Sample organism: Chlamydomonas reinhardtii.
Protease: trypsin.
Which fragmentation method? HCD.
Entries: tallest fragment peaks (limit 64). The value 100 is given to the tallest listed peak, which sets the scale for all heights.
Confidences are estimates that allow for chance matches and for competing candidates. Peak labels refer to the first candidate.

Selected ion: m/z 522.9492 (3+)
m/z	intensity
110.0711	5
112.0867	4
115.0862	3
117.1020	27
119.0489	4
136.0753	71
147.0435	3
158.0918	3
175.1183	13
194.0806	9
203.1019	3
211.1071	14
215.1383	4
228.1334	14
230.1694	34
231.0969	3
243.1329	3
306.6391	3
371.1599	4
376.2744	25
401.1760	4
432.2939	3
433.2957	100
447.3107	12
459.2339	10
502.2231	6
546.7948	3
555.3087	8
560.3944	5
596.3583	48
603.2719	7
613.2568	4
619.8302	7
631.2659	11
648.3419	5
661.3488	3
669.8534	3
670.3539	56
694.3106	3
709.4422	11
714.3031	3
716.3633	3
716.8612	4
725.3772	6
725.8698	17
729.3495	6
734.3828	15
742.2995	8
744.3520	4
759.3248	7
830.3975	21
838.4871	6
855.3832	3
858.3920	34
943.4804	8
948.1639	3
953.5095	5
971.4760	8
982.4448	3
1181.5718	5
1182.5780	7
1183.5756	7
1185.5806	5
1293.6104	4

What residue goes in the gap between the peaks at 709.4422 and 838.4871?
A residue mass of 129.0426, that of glutamate (E), matches the observed gap of 129.0449.

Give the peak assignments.
- 112.0867: imm. R-17
- 136.0753: imm. Y
- 203.1019: int(TE-28)
- 211.1071: b2-17
- 215.1383: int(EL-28)
- 228.1334: b2
- 230.1694: intact tag
- 231.0969: int(TE)
- 243.1329: int(EL)
- 376.2744: y1
- 401.1760: int(ERD)
- 433.2957: y2
- 502.2231: int(TERD)
- 546.7948: y7-17(2+)
- 555.3087: y7(2+)
- 596.3583: y3
- 619.8302: y8(2+)
- 661.3488: y9-18(2+)
- 670.3539: y9(2+)
- 709.4422: y4
- 725.3772: y10-18(2+)
- 725.8698: y10-17(2+)
- 729.3495: b6
- 734.3828: y10(2+)
- 830.3975: a7
- 838.4871: y5
- 858.3920: b7
- 943.4804: a8
- 953.5095: y6
- 971.4760: b8

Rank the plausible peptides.
VQTERDELYGK[TMT6plex], almost certain, 99%

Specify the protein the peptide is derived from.
Dynein regulatory complex subunit 4 (DRC4, Q7XJ96), residues 337 to 347; number of other genes with the same peptide: 1.

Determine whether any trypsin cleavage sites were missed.
1 found, after R5.

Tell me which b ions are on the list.
b2, b6, b7 and b8.